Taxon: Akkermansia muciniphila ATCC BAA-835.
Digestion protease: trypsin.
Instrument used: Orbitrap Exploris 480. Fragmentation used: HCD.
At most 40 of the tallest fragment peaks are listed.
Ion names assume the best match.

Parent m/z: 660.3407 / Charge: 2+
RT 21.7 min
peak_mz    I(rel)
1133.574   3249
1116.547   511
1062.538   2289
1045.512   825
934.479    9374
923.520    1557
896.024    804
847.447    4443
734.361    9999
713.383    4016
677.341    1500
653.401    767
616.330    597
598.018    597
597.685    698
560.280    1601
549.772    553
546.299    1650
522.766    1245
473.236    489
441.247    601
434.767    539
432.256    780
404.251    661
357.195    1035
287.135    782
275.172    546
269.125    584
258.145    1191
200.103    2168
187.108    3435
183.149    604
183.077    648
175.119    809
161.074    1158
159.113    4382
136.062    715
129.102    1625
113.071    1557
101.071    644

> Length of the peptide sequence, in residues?
13 residues long.

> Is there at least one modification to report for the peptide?
No modification to report.

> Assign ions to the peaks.
mz,ion
101.071,imm. Q
159.113,a2+
175.119,y1+
187.108,b2+
200.103,internal AQ
258.145,b3+
269.125,internal AQS-H2O
287.135,internal AQS
432.256,y4+
473.236,b5+
522.766,y10-H2O++
546.299,y5+
677.341,y6+
734.361,y7+
847.447,y8+
934.479,y9+
1045.512,y10-NH3+
1062.538,y10+
1116.547,y11-NH3+
1133.574,y11+

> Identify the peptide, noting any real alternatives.
SVAQSLGMNGTVR (secure)
Looks chimeric with: GMPTNKLVSKPLPPDLGSK [z=3] - y4+ 404.251, y6+ 616.330, y7+ 713.383, y9+ 923.520